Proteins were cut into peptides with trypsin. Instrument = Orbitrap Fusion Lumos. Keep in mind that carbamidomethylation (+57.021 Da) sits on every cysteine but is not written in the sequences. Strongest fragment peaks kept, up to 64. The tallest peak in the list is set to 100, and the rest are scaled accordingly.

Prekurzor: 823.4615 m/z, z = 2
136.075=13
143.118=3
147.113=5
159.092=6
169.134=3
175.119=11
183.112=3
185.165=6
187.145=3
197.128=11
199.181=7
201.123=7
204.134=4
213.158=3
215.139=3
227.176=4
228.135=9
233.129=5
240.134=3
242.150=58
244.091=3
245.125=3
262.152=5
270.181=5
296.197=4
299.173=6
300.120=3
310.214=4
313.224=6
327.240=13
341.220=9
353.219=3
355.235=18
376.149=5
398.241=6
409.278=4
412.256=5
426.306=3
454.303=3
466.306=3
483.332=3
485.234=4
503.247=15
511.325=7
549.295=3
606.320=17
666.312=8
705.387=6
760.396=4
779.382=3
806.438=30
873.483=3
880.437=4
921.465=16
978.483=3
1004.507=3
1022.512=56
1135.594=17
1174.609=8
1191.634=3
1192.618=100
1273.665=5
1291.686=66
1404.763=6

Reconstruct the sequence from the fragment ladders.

The precursor at m/z 823.4615 with charge 2+ has a neutral mass of 1644.908 Da.

The y series goes from the C-terminus, and its starting value is water plus a proton (19.018):
y1 175.119: +156.101 = R
y2 262.152: +87.033 = S
y? 549.295: +287.143 = perhaps M + R, or T + W (order unknown)
y? 606.320: +57.025 = G
y? 705.387: +99.067 = V
y? 806.438: +101.051 = T
y? 921.465: +115.027 = a mass that would fit D
y? 1022.512: +101.047 = T
y? 1135.594: +113.082 = L/I
y? 1192.618: +57.024 = G
y? 1291.686: +99.068 = V
y? 1404.763: +113.077 = L/I
MH+ minus the last y ion: 241.15 = perhaps L/I + Q (order unknown)

b ladder (N-terminus first), start = proton (1.007):
b? 242.150: +241.143 = perhaps L/I + Q (order unknown)
b? 355.235: +113.085 = L/I
b? 454.303: +99.068 = V
b? 511.325: +57.022 = G

That gives [241.143]LVGLT[115.027]TVG[287.143]SR; these steps do not settle the rest. Any L could be I.

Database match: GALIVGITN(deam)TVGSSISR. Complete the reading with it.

- GAL: calculated 241.143, observed 241.143
- N(deam): calculated 115.027, observed 115.027
- SSI: calculated 287.148, observed 287.143
Whole peptide: calculated 1644.905 Da, measured 1644.908.

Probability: 0.99
Annotated peaks:
- 175.119: y1
- 262.152: y2
- 549.295: y5
- 606.320: y6
- 705.387: y7
- 806.438: y8
- 921.465: y9
- 1022.512: y10
- 1135.594: y11
- 1192.618: y12
- 1291.686: y13
- 1404.763: y14
- 242.150: b3
- 355.235: b4
- 454.303: b5
- 511.325: b6
- 245.125: y2-NH3
- 1004.507: y10-H2O
- 503.247: y10-NH3++
- 1174.609: y12-H2O
- 1273.665: y13-H2O
- 327.240: a4
- 426.306: a5
- 483.332: a6
- 183.112: internal TV-H2O
- 185.165: internal IV-CO
- 187.145: internal IT-CO
- 197.128: internal IT-H2O
- 199.181: internal LI-CO
- 201.123: internal TV
- 213.158: internal IV
- 215.139: internal IT
- 227.176: internal LI
- 270.181: internal IVG